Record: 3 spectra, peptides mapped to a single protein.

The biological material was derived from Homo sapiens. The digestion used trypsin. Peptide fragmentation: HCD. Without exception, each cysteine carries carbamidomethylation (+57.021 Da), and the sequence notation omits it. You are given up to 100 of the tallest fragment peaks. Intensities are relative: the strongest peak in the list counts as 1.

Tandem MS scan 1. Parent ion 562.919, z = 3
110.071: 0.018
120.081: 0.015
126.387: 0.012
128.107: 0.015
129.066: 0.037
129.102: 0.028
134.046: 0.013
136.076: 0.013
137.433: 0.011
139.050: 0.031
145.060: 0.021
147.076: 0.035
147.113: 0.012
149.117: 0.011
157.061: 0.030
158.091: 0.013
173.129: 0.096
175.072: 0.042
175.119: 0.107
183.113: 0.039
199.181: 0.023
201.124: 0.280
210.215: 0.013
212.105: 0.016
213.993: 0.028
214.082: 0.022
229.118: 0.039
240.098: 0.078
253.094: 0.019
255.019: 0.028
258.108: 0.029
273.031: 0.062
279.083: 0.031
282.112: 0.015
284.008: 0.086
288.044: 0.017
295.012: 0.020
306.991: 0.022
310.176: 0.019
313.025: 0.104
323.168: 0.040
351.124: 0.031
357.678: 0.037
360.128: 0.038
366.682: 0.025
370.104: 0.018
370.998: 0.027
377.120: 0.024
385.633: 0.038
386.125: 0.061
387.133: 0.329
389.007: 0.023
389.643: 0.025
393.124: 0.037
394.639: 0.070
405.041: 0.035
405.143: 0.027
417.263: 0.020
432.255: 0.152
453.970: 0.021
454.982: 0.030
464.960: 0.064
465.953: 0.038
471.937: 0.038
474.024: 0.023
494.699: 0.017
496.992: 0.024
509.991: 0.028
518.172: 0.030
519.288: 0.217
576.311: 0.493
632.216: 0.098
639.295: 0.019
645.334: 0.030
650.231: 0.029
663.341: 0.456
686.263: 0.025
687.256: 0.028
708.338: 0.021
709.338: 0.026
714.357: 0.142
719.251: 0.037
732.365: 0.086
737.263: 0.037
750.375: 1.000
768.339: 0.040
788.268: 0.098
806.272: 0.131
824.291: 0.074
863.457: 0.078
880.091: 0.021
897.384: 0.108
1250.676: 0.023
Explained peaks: 750.38 y8; 576.31 y6; 663.34 y7; 387.13 b3-H2O; 201.12 int SI; 519.29 y5; 432.26 y4; 806.27 b7-H2O; 175.12 y1; 632.22 b5-H2O; 173.13 int SI-CO; 732.37 y8-H2O; 240.10 b2-H2O; 863.46 y9; 824.29 b7; 175.07 int SS; 323.17 y7-H2O^2+; 183.11 int SI-H2O; 737.26 b6; 393.12 int M[Oxidation]MN; 719.25 b6-H2O; 147.08 int SS-CO; 279.08 int M[Oxidation]M; 645.33 y7-H2O; 157.06 int SS-H2O; 518.17 b4-H2O; 650.23 b5; 258.11 b2; 405.14 b3; 366.68 y8-H2O^2+; 145.06 int SG; 158.09 y1-NH3
Potential peptides: {"EQM[Oxidation]MNSSISSGSGSLR": "99%"}

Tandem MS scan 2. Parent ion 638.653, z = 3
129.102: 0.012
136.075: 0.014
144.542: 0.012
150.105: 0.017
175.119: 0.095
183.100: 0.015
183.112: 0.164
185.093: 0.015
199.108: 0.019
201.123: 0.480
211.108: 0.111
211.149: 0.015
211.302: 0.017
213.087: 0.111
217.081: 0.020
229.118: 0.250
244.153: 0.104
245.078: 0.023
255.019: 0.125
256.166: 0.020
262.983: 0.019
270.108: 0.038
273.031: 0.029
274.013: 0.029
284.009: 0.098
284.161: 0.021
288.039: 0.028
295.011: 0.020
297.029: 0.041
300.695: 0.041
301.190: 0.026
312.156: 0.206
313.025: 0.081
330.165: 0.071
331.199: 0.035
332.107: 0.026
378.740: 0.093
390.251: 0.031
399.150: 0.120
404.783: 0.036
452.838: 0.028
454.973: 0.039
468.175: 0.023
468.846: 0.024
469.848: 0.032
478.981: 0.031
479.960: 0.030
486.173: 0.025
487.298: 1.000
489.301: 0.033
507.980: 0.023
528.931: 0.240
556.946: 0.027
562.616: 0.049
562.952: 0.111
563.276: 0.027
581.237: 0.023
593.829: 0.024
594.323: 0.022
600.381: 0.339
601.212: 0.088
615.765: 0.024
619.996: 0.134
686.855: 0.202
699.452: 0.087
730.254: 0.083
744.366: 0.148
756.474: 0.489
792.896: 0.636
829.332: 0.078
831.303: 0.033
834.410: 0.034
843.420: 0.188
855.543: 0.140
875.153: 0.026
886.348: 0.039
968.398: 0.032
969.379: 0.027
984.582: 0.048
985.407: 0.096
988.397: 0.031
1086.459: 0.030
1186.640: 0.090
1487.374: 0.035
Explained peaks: 487.30 y4; 792.90 y15^2+; 756.47 y7; 201.12 a2; 600.38 y5; 229.12 b2; 528.93 y15^3+; 312.16 b3-H2O; 686.86 y13^2+; 843.42 y16^2+; 744.37 y14^2+; 855.54 y8; 399.15 int PDGE; 211.11 b2-H2O; 213.09 int PD; 244.15 y4^2+; 175.12 y1; 378.74 y7^2+; 1186.64 y11; 601.21 int PDGESD; 699.45 y6; 330.17 b3; 562.62 y16^3+; 984.58 y9; 300.70 y5^2+; 270.11 int PDG; 834.41 y16-H2O^2+; 390.25 y3; 332.11 int ESD; 593.83 y11^2+; 245.08 int DE; 256.17 int VGV; 217.08 int ES; 199.11 int TP; 185.09 int PS
Potential peptides: {"Q[Deamidated]VTPDGESDEVGVIPSKR": "99%"}

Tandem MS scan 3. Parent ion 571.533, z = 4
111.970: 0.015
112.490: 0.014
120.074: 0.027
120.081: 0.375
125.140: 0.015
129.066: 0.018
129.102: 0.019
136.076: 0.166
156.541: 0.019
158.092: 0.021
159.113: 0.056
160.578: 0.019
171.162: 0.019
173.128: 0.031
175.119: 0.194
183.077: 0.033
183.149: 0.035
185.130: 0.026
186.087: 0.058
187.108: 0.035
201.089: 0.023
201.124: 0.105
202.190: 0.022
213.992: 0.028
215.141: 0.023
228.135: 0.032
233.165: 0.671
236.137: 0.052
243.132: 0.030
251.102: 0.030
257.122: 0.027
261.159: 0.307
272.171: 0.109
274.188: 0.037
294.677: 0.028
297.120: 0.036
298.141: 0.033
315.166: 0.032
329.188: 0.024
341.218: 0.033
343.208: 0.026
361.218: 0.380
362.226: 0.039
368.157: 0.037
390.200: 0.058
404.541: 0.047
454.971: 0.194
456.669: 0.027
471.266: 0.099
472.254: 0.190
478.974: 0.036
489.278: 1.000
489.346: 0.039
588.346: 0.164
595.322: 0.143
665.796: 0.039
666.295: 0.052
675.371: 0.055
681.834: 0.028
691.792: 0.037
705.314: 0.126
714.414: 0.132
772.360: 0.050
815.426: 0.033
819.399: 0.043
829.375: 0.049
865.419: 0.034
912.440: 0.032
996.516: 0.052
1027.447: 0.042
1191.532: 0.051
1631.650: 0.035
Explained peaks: 489.28 y4; 233.17 a2; 361.22 y3; 120.08 immonium F; 261.16 b2; 175.12 y1; 472.25 y4-NH3; 136.08 immonium Y; 588.35 y5; 471.27 y4-H2O; 390.20 b3; 186.09 int GQ; 159.11 int SV-CO; 675.37 y6; 996.52 y9; 236.14 y4-H2O^2+; 819.40 y14^2+; 274.19 y2; 187.11 int SV; 183.08 int EA-H2O; 815.43 y8-H2O; 228.14 int VQ; 315.17 int SVQ; 243.13 int IE; 294.68 y5^2+; 257.12 int AGQ; 343.21 y3-H2O; 329.19 y6-H2O^2+; 215.14 int IE-CO; 201.09 int EA; 158.09 y1-NH3; 129.07 int AG
Potential peptides: {"FIEAGQYNNHLYGTSVQSVR": "99%"}

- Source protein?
  Disks large homolog 1 (DLG1, Q12959).

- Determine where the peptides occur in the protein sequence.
  EQMMNSSISSGSGSLR (562-577), QVTPDGESDEVGVIPSKR (628-645), FIEAGQYNNHLYGTSVQSVR (778-797).

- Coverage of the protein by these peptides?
  Sequence coverage is 6% (54 of 904 residues).